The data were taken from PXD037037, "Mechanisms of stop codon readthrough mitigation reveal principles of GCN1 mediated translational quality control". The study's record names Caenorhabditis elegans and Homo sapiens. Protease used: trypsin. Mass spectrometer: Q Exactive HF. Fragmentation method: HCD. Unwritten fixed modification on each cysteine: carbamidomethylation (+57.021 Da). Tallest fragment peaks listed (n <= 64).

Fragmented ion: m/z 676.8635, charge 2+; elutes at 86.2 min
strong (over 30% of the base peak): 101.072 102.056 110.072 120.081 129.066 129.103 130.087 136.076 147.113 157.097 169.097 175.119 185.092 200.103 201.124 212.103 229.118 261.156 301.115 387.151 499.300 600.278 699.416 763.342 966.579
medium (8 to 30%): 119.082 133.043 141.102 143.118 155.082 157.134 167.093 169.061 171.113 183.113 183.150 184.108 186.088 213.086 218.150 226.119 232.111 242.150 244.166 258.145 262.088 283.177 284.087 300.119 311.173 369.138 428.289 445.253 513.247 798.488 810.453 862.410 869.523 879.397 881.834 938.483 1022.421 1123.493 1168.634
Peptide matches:
1) SPSDPAVTVPGGLR (prob. 0.99)
Elemental formula: C58H97N17O20; Mass error: +2.1 ppm; Share of listed intensity explained: 20%; Bond coverage: 7 of 13; Order taken from the database: S1-P2, S3-D4, T8-V9, P10-L13
Annotation: {"175.12": "y1", "499.30": "y5", "699.42": "y7", "798.49": "y8", "869.52": "y9", "966.58": "y10", "1168.63": "y12", "185.09": "b2", "387.15": "b4", "369.14": "b4-H2O", "157.10": "a2"}